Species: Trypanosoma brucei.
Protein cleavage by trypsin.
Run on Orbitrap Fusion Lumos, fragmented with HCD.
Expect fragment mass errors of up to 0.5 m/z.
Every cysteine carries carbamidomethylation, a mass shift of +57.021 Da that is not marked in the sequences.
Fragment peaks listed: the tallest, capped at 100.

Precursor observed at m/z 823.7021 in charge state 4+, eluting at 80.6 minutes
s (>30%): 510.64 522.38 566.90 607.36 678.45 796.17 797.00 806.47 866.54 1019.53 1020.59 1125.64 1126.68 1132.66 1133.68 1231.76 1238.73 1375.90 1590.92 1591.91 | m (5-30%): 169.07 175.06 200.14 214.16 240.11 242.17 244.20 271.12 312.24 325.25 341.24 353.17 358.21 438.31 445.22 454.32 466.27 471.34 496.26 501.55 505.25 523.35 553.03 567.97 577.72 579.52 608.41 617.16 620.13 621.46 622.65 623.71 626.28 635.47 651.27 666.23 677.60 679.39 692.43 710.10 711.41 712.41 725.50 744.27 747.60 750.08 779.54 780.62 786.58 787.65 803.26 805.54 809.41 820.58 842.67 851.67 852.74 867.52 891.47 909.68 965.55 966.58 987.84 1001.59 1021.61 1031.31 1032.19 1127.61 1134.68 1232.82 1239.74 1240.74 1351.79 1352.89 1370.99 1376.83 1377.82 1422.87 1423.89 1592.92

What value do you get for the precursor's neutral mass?
3290.779 Da; that is (m/z − 1.00728) times 4.

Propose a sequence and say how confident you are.
IQVEHPVSELVSGVNLPAALLCVGMGVPLHR - 0.99

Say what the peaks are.
  796.17 y15(2+)
  522.38 y4
  1132.66 b10
  866.54 y8
  1019.53 b9
  1238.73 y11
  1591.91 y15 M+1
  1375.90 b13
  1125.64 y10
  1590.92 y15
  1133.68 b10 M+1
  1020.59 b9 M+1
  510.64 b9(2+)
  1126.68 y10 M+1
  566.90 b10(2+)
  1231.76 b11
  678.45 y6
  607.36 b5
  523.35 y4 M+1
  965.55 y9
  867.52 y8 M+1
  242.17 b2
  809.41 y7
  1031.31 y20(2+)
  1232.82 b11 M+1
  852.74 y16(2+)
  1239.74 y11 M+1
  1351.79 y12
  175.06 y1
  851.67 b16(2+)
  966.58 y9 M+1
  1352.89 y12 M+1
  1001.59 b9-H2O
  1376.83 b13 M+1
  987.84 y19(2+)
  909.68 y17(2+)
  608.41 b5 M+1
  621.46 y5
  214.16 a2
  620.13 y11(2+)
  312.24 y2
  1423.89 y13 M+1
  842.67 b16-H2O(2+)
  747.60 y14(2+)
  1422.87 y13
  341.24 b3

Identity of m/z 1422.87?
It is y13 at m/z 1422.87: the last 13 residues (ALLCVGMGVPLHR), charge 1+.

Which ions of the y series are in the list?
y1, y2, y4, y5, y6, y7, y8, y9, y10, y11, y12, y13, y14, y15, y16, y17, y19 and y20.